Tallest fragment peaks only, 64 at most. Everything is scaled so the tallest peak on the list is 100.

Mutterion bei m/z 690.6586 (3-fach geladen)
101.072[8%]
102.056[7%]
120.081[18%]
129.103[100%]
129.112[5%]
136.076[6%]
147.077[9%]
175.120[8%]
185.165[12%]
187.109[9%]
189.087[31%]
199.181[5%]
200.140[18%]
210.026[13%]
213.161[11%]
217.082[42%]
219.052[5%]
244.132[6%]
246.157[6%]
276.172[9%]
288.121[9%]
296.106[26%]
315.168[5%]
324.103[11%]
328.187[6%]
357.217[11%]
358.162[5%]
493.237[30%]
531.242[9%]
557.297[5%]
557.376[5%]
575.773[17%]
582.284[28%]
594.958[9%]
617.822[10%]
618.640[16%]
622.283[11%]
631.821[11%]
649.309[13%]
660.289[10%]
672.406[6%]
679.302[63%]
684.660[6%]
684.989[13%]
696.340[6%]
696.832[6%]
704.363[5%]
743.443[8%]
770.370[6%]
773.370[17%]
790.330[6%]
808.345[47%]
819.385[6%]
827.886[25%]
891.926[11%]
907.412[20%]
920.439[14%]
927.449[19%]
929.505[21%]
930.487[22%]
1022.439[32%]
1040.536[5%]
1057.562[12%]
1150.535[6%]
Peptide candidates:
1) SEAKDEIFKDVEGEGSSSR [0.99]
Chemical formula: C85H136N24O36 | Intensity explained: 63% | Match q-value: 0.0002
Ion assignments: 175.120 is y1+ | 493.237 is y5+ | 622.283 is y6+ | 679.302 is y7+ | 808.345 is y8+ | 907.412 is y9+ | 1022.439 is y10+ | 1150.535 is y11+ | 575.773 is y11++ | 649.309 is y12++ | 770.370 is y14++ | 827.886 is y15++ | 891.926 is y16++ | 594.958 is y16+++ | 927.449 is y17++ | 618.640 is y17+++ | 217.082 is b2+ | 288.121 is b3+ | 531.242 is b5+ | 660.289 is b6+ | 773.370 is b7+ | 920.439 is b8+ | 582.284 is b10++ | 631.821 is b11++ | 696.340 is b12++ | 790.330 is y8-H2O+ | 189.087 is a2+ | 684.660 is parent-H2O+++ | 684.989 is parent-NH3+++ | 200.140 is int(AK) | 244.132 is int(KD) | 276.172 is int(FK) | 315.168 is int(AKD) | 358.162 is int(DEI) | 102.056 is imm. E | 120.081 is imm. F

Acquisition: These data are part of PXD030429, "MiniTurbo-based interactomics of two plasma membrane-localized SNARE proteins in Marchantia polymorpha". The sample was prepared from Marchantia polymorpha. Protein digestion was performed with trypsin. Fragmentation was carried out by HCD, with Q Exactive as the instrument.